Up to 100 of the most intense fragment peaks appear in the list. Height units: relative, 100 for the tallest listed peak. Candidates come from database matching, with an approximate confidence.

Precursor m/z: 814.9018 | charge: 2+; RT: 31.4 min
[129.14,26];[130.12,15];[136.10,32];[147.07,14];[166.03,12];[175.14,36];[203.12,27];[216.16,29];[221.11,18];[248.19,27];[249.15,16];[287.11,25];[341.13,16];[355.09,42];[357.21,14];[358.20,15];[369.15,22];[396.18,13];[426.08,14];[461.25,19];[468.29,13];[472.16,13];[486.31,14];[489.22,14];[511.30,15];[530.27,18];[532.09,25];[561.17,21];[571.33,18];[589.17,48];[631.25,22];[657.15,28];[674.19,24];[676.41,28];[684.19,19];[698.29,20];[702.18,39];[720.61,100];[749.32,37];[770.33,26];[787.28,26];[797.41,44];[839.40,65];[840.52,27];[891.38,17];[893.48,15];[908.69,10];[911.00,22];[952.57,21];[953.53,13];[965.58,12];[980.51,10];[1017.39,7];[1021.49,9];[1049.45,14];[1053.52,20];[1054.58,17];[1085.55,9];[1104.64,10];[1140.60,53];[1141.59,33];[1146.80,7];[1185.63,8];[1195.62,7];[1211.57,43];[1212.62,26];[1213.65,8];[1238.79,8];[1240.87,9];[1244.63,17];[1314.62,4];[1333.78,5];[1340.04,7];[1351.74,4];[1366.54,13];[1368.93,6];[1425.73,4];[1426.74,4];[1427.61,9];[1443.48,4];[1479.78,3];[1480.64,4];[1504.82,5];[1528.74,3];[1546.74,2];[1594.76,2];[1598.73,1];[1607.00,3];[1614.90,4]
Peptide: MASQASTLYSNNITK
Chance of being right: 99%
Close rivals: n/a
Calculated mass: 1627.7876 Da | Precursor error: +0.9 ppm | Bonds covered: 11 of 14 | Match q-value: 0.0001 | From protein: NAD(P) transhydrogenase, mitochondrial (nnt.L, Q66J07) | Taxon: Xenopus laevis | Precursor neutral mass: 1627.789 Da | Order not shown by the fragments: S3-Q4, N11-I13
Labelled peaks: 147.07: y1; 248.19: y2; 589.17: y5; 676.41: y6; 839.40: y7; 952.57: y8; 1053.52: y9; 1140.60: y10; 1211.57: y11; 1426.74: y13; 749.32: y14++; 203.12: b2; 489.22: b5; 129.14: y1-H2O; 1479.78: y14-H2O; 1480.64: y14-NH3; 472.16: b5-NH3; 175.14: a2; 461.25: a5; 136.10: Y immonium; 840.52: y7 iso1; 1054.58: y9 iso1; 1141.59: y10 iso1; 1212.62: y11 iso1

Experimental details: The analysed material came from Xenopus laevis. Conditions of this sample: material: egg extract; extract: biotinylated H3.3 N-terminal tail peptide pull-down, streptavidin beads. The enzyme used for digestion was trypsin. Peptides were fragmented with HCD and the spectra were recorded on Orbitrap Fusion. Fragments were measured at unit resolution, so match them within 0.5 m/z.